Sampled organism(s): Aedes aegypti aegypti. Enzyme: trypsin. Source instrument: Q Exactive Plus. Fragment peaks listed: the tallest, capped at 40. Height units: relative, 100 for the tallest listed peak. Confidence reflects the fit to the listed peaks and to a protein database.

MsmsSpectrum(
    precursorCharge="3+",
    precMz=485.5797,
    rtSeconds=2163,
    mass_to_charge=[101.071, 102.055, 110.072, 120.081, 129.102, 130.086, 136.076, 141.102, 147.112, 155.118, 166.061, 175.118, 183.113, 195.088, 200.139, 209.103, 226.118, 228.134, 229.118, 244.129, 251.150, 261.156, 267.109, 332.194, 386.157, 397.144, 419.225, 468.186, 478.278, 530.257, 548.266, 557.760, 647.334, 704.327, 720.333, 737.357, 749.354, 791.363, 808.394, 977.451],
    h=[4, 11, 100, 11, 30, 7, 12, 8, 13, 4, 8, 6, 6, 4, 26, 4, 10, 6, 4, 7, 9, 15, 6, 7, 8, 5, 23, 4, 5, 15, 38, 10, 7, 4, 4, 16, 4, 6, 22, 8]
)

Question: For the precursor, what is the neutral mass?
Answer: The value is 1453.717 Da, the product of (m/z − 1.00728) and 3.

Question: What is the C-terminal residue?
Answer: The residue is lysine (K).

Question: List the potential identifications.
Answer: NIIHGSDAVESANK (99%)

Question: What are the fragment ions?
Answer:
| m/z | ion |
|---|---|
| 147.11 | y1 |
| 261.16 | y2 |
| 332.19 | y3 |
| 419.23 | y4 |
| 548.27 | y5 |
| 647.33 | y6 |
| 977.45 | y10 |
| 557.76 | y11 2+ |
| 228.13 | b2 |
| 478.28 | b4 |
| 737.36 | b7 |
| 808.39 | b8 |
| 129.10 | y1-H2O |
| 130.09 | y1-NH3 |
| 244.13 | y2-NH3 |
| 530.26 | y5-H2O |
| 720.33 | b7-NH3 |
| 791.36 | b8-NH3 |
| 200.14 | a2 |
| 195.09 | internal HG |
| 229.12 | internal VE |
| 251.15 | internal IH |
| 397.14 | internal HGSD |
| 102.06 | imm(E) |
| 110.07 | imm(H) |